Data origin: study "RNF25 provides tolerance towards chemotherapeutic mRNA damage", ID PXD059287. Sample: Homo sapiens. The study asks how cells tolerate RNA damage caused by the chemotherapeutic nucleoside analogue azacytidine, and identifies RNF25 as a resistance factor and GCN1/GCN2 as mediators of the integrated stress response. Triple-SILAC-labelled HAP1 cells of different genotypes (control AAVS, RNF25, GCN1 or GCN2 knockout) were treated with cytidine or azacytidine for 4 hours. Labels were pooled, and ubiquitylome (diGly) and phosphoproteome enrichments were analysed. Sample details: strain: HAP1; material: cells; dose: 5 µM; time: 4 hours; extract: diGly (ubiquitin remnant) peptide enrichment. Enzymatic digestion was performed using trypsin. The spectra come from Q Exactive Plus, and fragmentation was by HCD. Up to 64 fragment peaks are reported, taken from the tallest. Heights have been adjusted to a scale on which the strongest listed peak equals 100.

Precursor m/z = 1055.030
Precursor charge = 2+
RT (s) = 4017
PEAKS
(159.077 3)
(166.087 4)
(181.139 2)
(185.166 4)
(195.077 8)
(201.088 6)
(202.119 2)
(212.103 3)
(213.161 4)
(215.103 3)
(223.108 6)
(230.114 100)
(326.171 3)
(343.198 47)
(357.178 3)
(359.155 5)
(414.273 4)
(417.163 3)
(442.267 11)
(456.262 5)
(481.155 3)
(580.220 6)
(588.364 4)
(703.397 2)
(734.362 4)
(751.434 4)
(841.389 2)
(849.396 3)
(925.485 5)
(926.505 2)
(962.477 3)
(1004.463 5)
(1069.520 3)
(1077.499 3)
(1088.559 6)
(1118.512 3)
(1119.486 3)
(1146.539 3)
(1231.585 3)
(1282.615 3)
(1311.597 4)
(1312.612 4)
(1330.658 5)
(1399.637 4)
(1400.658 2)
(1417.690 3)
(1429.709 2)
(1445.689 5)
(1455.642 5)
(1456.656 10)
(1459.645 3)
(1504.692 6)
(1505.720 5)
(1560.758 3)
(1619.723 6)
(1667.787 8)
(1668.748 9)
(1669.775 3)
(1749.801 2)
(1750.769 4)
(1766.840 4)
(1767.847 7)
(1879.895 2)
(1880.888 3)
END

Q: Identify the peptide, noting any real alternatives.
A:
- TQIVYSDDVYK(+4.03)ENLVDGF, probability 0.90

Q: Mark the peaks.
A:
  166.087 y1
  185.166 int(IV-CO)
  202.119 a2
  212.103 b2-H2O
  213.161 int(IV)
  215.103 int(DV)
  223.108 y2
  230.114 b2
  326.171 b3-NH3
  343.198 b3
  357.178 int(ENL)
  414.273 a4
  417.163 int(SDDV)
  442.267 b4
  481.155 int(YSDD)
  925.485 y8
  1004.463 b9-NH3
  1088.559 y9
  1400.658 y12-NH3
  1417.690 y12
  1445.689 b12
  1504.692 y13
  1667.787 y14
  1749.801 y15-NH3
  1766.840 y15
  1767.847 y15 isotope

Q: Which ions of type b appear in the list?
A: b2, b3, b4 and b12.